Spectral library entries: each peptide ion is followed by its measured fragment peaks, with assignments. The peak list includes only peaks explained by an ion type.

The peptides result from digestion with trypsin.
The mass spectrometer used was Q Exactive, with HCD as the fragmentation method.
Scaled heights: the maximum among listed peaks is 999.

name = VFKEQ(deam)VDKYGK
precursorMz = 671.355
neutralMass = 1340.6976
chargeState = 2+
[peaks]
101.108/21 = imm(K)|120.081/260 = imm(F)|129.102/999 = y1-H2O|130.086/29 = y1-NH3
136.075/24 = imm(Y)|147.113/69 = y1|186.123/31 = y2-H2O|204.134/171 = y2
219.149/310 = a2|244.129/53 = internal DK|247.144/77 = b2|259.092/23 = internal EQ(deam)
276.170/123 = internal FK|367.197/108 = y3|375.238/22 = b3|405.213/21 = internal FKE
486.274/20 = b4-H2O|495.292/95 = y4|504.281/66 = b4|539.282/35 = y9-H2O++
539.778/48 = y9-NH3++|548.288/205 = y9++|610.319/56 = y5|621.822/117 = y10++
633.324/30 = b5|709.386/58 = y6|820.419/32 = y7-H2O|838.429/114 = y7
949.462/63 = y8-H2O|967.472/239 = y8|1095.568/127 = y9
END
Probability correct: 99%

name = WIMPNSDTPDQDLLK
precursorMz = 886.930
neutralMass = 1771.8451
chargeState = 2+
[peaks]
129.102/87 = y1-H2O|130.086/46 = y1-NH3|147.113/104 = y1|159.091/123 = imm(W)
212.103/118 = internal PN|260.196/69 = y2|272.175/999 = a2|299.134/56 = internal PNS
300.170/595 = b2|341.145/35 = internal PDQ|373.280/47 = y3|414.161/70 = internal PNSD
431.211/35 = b3|456.172/93 = internal PDQD|515.208/44 = internal PNSDT|569.256/38 = internal PDQDL
616.366/92 = y5|662.821/39 = y12-H2O++|663.317/51 = y12-NH3++|671.826/187 = y12++
737.347/80 = y13++|828.444/293 = y7|929.491/144 = y8|1044.517/72 = y9
1131.552/112 = y10|1245.595/121 = y11|1325.629/44 = y12-NH3|1342.647/441 = y12
1473.687/104 = y13
END
Probability correct: 99%